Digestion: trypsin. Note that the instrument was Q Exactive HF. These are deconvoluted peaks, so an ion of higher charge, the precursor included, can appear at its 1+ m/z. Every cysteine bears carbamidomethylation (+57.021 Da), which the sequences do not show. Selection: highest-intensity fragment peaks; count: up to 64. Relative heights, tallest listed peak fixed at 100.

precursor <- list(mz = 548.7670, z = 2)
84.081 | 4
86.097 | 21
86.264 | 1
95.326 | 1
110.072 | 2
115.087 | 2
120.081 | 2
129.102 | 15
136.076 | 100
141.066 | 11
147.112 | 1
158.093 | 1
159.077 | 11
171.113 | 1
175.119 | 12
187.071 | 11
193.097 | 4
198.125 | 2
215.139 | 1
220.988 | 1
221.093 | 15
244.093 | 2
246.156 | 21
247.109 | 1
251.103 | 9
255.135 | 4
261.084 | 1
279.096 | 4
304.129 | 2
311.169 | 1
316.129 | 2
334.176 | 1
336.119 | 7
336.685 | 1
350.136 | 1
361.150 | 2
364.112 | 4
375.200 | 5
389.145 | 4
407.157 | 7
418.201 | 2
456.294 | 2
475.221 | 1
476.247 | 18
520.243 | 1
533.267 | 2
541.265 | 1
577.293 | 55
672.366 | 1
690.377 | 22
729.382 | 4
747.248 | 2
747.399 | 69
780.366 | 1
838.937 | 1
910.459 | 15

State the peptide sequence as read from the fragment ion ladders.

Precursor neutral mass is 1095.519 Da (m/z 548.7670, charge state 2+).

y series | from C-terminus | start H2O + H+ (19.018):
y1 175.119: +156.101 = R
y2 246.156: +71.037 = A
y3 375.200: +129.044 = E
y4 476.247: +101.047 = T
y5 577.293: +101.046 = T
y6 690.377: +113.084 = L/I
y7 747.399: +57.022 = G
y8 910.459: +163.060 = Y
What remains between the final y ion and the whole peptide (MH+)? 186.07 = perhaps W, or A + D, or E + G (order unknown)

b ions: N-terminus first, starting mass one proton (1.007):
b? 187.071: +186.064 = perhaps W, or A + D, or E + G (order unknown)
b? 350.136: +163.065 = Y
b? 407.157: +57.021 = G
b? 520.243: +113.086 = L/I

These singly charged ions give only part of the sequence: {186.064}YGLTTEAR. Each L may be isoleucine.

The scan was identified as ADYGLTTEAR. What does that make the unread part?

186.064 Da is AD, whose residues add up to 186.064.
Total: 1095.520 Da calculated, 1095.519 Da from the precursor.

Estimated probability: 99%
Explained peaks:
86.097 → Imm-L/I
136.076 → Imm-Y
158.093 → y1-NH3
159.077 → a2
171.113 → internal GL
175.119 → y1
187.071 → b2
193.097 → internal YG-CO
215.139 → internal LT
221.093 → internal YG
246.156 → y2
251.103 → internal DY-CO
279.096 → internal DY
334.176 → internal YGL
336.119 → internal DYG
336.685 → y6-H2O^2
350.136 → b3
375.200 → y3
389.145 → b4-H2O
407.157 → b4
476.247 → y4
520.243 → b5
577.293 → y5
672.366 → y6-H2O
690.377 → y6
729.382 → y7-H2O
747.399 → y7
910.459 → y8